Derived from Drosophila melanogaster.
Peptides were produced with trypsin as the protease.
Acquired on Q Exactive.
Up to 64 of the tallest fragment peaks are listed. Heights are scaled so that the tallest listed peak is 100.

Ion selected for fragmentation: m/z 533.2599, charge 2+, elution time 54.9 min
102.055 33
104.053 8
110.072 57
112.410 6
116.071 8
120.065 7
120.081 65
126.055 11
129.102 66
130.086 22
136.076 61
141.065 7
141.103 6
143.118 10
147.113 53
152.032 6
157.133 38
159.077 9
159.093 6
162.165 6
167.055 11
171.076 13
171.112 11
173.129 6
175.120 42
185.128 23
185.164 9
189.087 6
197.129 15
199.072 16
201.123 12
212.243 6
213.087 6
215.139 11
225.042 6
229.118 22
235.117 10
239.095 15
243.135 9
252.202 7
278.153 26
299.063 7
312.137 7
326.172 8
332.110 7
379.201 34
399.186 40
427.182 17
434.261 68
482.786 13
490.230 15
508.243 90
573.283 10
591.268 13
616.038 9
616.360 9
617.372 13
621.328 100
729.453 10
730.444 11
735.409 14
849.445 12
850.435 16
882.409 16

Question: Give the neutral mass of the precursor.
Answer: 1064.505 Da. Working: subtract the proton mass 1.00728 from the m/z, then multiply by 2.

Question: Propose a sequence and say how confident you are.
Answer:
* ESDLLETMK (near certain, 99%)

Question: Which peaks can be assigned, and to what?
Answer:
mz,ion
102.055,a1
104.053,Imm-M
129.102,y1-H2O
130.086,y1-NH3
147.113,y1
189.087,a2
199.072,b2-H2O
278.153,y2
332.110,b3
379.201,y3
427.182,b4-H2O
490.230,y4-H2O
508.243,y4
621.328,y5
849.445,y7